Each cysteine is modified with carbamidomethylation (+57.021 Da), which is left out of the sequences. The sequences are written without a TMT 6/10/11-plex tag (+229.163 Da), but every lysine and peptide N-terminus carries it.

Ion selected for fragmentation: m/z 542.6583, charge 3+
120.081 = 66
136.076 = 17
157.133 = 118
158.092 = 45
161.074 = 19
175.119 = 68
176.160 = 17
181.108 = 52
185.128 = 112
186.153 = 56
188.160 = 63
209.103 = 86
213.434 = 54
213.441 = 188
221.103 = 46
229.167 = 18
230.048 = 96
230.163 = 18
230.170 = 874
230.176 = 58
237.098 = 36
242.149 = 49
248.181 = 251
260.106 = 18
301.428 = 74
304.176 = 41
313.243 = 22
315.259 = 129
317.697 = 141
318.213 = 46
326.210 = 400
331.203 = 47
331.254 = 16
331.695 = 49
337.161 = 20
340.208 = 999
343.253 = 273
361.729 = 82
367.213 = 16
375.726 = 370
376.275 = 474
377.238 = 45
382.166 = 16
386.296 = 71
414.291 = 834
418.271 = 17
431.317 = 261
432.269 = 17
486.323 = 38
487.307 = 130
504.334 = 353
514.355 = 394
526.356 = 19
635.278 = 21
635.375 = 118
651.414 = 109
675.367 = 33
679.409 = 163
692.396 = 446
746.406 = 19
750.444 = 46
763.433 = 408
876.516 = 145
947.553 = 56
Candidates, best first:
1. LAQHALAGMQK [0.99]
Modifications: only the fixed ones
Molecular formula: C66[13C]8H126N18[15N]2O18S
Monoisotopic mass: 1624.9489 Da
Precursor error: +2.6 ppm
Intensity explained: 75%
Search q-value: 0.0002
Source protein: Brefeldin A-inhibited guanine nucleotide-exchange protein 3 (Arfgef3, Q3UGY8)
Protein's organism: Mus musculus
Measured neutral mass: 1624.953 Da
Stretches of unproven order: Q3-H4
Marked peaks: internal AL-CO (157.133), internal HA-CO (181.108), internal AL (185.128), internal HA (209.103), intact tag (230.170), internal LAG (242.149), internal MQ (260.106), a(1) (315.259), b(4)-H2O(2+) (331.203), b(4)-NH3(2+) (331.695), internal AQH (337.161), b(4)(2+) (340.208), b(1) (343.253), b(5)-NH3(2+) (367.213), b(5)(2+) (375.726), y(1) (376.275), a(2) (386.296), b(2) (414.291), b(6)(2+) (432.269), y(2)-H2O (486.323), y(2)-NH3 (487.307), y(2) (504.334), a(3) (514.355), y(3) (635.375), a(4) (651.414), y(4)-NH3 (675.367), b(4) (679.409), y(4) (692.396), y(5)-NH3 (746.406), b(5) (750.444), y(5) (763.433), y(6) (876.516), y(7) (947.553)

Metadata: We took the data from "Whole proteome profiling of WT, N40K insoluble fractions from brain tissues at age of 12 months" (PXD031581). Derived from Mus musculus. Sample details: run type: fraction series; material: hippocampus; time: 12 months of age; extract: RIPA-insoluble fraction (8 M urea, 2% SDS); tmt mix: wild type and N40K transgenic; fraction: 28. The enzyme used for digestion was trypsin. Tandem mass spectra were obtained on Q Exactive HF by means of HCD fragmentation.